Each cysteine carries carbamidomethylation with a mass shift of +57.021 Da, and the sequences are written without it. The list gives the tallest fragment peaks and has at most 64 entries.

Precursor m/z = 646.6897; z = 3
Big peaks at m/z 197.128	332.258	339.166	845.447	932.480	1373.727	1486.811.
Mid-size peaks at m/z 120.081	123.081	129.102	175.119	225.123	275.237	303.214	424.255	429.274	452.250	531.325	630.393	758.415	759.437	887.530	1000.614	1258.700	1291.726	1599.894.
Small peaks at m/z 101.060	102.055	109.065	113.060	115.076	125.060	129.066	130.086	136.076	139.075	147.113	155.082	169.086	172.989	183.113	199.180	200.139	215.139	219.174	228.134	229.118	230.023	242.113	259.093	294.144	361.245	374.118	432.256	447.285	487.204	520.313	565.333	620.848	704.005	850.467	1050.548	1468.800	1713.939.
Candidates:
1. [-17.0265]-QINLLDEELKEVVEKR [0.99]
PTMs: cyclisation to pyroglutamate on the N-terminus; Calculated monoisotopic mass: 1937.0470 Da; Mass error: +0.2 ppm; Share of listed intensity explained: 58%; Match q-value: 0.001; Observed mass: 1937.047 Da; Residues the ladder does not order: Q1-I2
Marked peaks:
102.055: immonium E
175.119: y1
197.128: a2
200.139: internal IN-28
225.123: b2
228.134: internal IN
229.118: internal LD
259.093: internal EE
303.214: y2
339.166: b3
374.118: internal DEE
424.255: a4
432.256: y3
452.250: b4
487.204: internal LDEE
531.325: y4
565.333: b5
620.848: y10-18^2
630.393: y5
759.437: y6
887.530: y7
1000.614: y8
1258.700: y10
1373.727: y11
1468.800: y12-18
1486.811: y12
1599.894: y13
1713.939: y14

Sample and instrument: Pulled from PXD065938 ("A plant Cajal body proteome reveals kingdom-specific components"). The sample was taken from Nicotiana benthamiana. Digestion was done with trypsin. Multiply charged fragments may be listed at their singly charged m/z, since the data were charge-deconvoluted.